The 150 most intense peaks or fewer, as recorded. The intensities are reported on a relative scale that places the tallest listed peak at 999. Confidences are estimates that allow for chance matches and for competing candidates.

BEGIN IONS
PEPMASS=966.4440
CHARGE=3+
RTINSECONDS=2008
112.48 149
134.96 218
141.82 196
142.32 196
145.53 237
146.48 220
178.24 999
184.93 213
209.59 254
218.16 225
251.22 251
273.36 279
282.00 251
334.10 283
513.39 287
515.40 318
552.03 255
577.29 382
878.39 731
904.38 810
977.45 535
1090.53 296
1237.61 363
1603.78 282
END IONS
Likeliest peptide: LADC[Carbamidomethyl]SNKDPKEC[Carbamidomethyl]EIFLVEGDSAGGSAK
Confidence: tentative, 60%
Precursor neutral mass: 2896.310 Da
Marked peaks: y7 (577.29); y10 (878.39); b8 (904.38); y11 (977.45); y12 (1090.53); y13 (1237.61)

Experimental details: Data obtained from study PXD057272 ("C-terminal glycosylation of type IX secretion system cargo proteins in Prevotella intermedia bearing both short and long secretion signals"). Sampled organism(s): Prevotella intermedia ATCC 25611 = DSM 20706. The study characterises C-terminal glycosylation and signal cleavage of type IX secretion system cargo proteins in Prevotella intermedia, which carry short or long C-terminal signal domains. Membrane and outer membrane vesicle fractions were partially deglycosylated, separated by SDS-PAGE into gel segments and analysed by LC-MS/MS; culture fluid proteins below 10 kDa were analysed to locate cleavage sites. Conditions of this sample: strain: ATCC 25611; medium: brain-heart infusion and tryptic soy broth with hemin, vitamin K and cysteine; time: 24 h growth. enzyme=trypsin. Source instrument: Orbitrap Fusion Lumos.